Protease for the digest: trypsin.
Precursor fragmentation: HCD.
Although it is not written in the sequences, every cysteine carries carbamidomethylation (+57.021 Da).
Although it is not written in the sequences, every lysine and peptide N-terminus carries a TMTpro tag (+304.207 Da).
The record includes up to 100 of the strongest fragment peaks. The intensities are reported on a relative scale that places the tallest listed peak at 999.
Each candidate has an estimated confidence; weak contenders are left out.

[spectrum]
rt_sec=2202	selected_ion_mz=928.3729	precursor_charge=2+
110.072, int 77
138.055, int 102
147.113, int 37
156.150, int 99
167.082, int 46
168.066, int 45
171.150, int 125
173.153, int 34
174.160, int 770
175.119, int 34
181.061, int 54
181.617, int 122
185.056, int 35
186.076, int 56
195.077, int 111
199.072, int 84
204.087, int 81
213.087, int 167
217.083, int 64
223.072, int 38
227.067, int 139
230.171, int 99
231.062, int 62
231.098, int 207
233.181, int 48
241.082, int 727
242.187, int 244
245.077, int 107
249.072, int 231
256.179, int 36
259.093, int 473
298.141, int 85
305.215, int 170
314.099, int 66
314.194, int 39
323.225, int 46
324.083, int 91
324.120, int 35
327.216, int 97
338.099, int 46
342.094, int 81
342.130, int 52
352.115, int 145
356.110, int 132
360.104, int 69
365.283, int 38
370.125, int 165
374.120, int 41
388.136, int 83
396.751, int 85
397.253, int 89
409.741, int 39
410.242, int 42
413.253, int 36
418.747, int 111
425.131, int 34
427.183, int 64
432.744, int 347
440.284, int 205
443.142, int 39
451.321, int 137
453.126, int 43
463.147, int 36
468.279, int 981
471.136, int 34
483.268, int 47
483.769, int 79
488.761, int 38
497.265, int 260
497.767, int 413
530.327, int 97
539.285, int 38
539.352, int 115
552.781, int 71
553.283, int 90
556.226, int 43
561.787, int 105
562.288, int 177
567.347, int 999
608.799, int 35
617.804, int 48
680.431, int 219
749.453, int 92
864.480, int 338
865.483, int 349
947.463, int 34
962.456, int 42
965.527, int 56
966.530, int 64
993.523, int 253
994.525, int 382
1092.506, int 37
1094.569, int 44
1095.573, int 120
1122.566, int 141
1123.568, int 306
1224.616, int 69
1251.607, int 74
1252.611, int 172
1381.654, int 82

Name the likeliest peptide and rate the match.
1) YVIS(ph)DEEEEEDD, 0.99

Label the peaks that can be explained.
[(231.062, "y2-H2O+"), (249.072, "y2+"), (305.215, "tag ion"), (356.110, "DEE-H2O internal"), (360.104, "y3-H2O+"), (370.125, "EEE-H2O internal"), (374.120, "DEE internal"), (388.136, "EEE internal"), (440.284, "a1+"), (468.279, "b1+"), (539.352, "a2+"), (567.347, "b2+"), (680.431, "b3+"), (749.453, "b4-H3PO4+"), (864.480, "b5-H3PO4+"), (865.483, "b5-H3PO4+ iso1"), (962.456, "b5+"), (993.523, "b6-H3PO4+"), (1122.566, "b7-H3PO4+"), (1251.607, "b8-H3PO4+")]